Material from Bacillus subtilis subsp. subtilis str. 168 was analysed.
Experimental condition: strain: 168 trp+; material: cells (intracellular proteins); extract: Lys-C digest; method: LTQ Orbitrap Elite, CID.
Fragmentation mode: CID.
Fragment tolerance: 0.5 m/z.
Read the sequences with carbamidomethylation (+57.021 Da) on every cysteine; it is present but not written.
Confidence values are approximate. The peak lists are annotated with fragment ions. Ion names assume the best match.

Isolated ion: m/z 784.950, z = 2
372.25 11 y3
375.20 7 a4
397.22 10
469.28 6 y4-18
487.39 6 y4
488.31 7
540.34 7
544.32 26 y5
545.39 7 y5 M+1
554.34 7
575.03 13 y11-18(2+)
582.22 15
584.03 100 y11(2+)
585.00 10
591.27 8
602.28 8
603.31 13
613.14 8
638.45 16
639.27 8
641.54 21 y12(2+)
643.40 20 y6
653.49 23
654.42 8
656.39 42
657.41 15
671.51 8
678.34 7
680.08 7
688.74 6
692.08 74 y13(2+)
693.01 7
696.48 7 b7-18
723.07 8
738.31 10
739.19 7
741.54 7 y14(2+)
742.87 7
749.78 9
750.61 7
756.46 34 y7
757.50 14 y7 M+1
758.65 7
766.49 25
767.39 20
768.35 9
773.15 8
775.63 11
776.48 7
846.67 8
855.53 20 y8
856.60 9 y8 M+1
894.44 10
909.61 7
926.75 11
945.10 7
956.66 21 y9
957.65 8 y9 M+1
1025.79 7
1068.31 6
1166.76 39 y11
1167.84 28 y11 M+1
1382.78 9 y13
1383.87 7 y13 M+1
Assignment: SVTDPLTVLVGDKPK [99%]
Calculated monoisotopic mass: 1567.8821 Da; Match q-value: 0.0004; From protein: Flagellar motor switch protein FliM (fliM, P23453); Protein positions: 290-304; Neutral mass: 1567.885 Da; Order taken from the database: P5-L6, K13-K15